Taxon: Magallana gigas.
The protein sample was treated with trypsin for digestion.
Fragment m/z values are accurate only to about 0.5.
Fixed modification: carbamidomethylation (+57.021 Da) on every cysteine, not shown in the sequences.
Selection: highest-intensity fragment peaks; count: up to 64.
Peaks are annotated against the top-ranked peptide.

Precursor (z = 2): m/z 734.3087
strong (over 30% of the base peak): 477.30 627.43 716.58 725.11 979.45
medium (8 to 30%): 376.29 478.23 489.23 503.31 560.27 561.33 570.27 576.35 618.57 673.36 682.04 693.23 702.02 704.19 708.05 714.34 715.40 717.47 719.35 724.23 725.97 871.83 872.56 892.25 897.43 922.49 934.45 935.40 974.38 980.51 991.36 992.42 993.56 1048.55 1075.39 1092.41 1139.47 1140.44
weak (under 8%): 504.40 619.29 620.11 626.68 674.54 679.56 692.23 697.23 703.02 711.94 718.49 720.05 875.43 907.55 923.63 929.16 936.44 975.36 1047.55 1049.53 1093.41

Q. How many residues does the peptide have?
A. 12 amino acid residues.

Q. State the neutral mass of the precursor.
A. 1466.603 Da = 2 × (m/z − 1.00728).

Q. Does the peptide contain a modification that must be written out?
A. Negative.

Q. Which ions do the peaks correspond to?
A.
376.29: y3
477.30: y4
478.23: y4 isotope
489.23: b4
570.27: y9++
576.35: y5
627.43: y10++
714.34: b6-H2O
719.35: y6-NH3
725.11: precursor-H2O++
875.43: b7-NH3
892.25: b7
922.49: y7
923.63: y7 isotope
974.38: b8-NH3
975.36: b8-NH3 isotope
979.45: y8
980.51: y8 isotope
991.36: b8
992.42: b8 isotope
1075.39: b9-NH3
1092.41: b9
1093.41: b9 isotope
1139.47: y9
1140.44: y9 isotope

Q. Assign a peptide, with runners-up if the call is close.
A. DVNCGWCVTSNR (high)

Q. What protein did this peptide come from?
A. Plexin-B2 (CGI_10021838, K1Q1Q5), residues 220 to 231.

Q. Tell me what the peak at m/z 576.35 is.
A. m/z 576.35 = y5; the last 5 residues (VTSNR), charge 1+.